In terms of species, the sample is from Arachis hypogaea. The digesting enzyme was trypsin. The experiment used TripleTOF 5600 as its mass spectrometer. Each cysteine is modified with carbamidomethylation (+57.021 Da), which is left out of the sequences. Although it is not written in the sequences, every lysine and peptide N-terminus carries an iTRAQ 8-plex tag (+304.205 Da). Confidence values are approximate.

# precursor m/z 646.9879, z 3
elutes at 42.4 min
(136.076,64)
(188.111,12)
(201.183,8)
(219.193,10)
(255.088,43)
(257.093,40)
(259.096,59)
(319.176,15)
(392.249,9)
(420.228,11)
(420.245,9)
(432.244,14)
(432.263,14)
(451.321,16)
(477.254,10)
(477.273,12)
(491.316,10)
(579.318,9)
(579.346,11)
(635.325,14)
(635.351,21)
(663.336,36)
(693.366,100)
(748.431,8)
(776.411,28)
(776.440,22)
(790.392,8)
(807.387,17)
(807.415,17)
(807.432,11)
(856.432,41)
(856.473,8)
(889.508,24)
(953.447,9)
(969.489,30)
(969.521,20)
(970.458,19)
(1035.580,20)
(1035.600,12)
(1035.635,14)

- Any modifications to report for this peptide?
  Modifications to report: none.

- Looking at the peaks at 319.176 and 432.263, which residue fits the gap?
  The observed gap, 113.087, agrees with the residue mass of leucine or isoleucine (L/I), 113.084.

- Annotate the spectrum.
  [(319.176, "y3 +SGR"), (432.263, "y4 +L"), (579.318, "y5 +F"), (807.415, "y7 +NN"), (970.458, "y8 +Y"), (392.249, "b1 +S"), (491.316, "b2 +V"), (693.366, "b4 +SD"), (856.432, "b5 +Y"), (969.521, "b6 +L"), (790.392, "y7-NH3"), (953.447, "y8-NH3"), (136.076, "immonium Y")]

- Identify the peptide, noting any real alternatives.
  {"SVSDYLYNNFLSGR": "near certain"}

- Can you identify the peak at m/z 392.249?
  The peak at m/z 392.249 comes from b1, that is, the first residue (S), charge 1+.

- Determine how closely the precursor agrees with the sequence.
  Taking 647.0003 as the calculated m/z, the error equals -19.1 ppm.